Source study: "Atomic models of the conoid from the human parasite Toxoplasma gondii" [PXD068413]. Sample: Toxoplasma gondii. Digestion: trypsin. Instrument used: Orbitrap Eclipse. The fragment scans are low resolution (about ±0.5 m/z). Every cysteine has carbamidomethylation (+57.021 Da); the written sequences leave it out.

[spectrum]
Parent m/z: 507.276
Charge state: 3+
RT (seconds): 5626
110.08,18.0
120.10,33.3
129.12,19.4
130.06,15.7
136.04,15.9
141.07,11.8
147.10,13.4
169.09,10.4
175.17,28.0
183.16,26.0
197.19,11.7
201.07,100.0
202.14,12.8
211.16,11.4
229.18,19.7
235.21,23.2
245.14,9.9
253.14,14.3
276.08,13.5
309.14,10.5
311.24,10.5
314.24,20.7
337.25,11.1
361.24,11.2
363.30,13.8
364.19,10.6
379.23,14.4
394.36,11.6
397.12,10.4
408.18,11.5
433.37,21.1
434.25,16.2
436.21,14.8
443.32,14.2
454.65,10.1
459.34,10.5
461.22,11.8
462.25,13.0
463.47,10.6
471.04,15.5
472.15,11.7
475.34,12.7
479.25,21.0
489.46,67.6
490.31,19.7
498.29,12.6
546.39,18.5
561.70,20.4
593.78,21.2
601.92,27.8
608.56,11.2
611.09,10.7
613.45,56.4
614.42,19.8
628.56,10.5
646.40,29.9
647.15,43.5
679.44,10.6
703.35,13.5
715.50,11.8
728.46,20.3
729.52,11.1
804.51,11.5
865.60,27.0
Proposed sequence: DLAELLHDPLLDR (confident, 99%)
Modified residues: none; Elemental formula: C67H110N18O22; Calculated mass: 1518.8042 Da; Matched intensity: 33%; Backbone bonds with an ion: 7 of 12; Organism: Toxoplasma gondii; Observed mass: 1518.806 Da; Order taken from the database: D1-L2, P9-D12
Peak annotations: 110.08: H immonium, 175.17: y1, 201.07: a2, 211.16: b2-H2O, 229.18: b2, 433.37: y7 2+, 546.39: y9 2+, 611.09: y10 2+, 613.45: y5, 614.42: y5 iso1, 646.40: y11 2+, 728.46: y6, 729.52: y6 iso1, 865.60: y7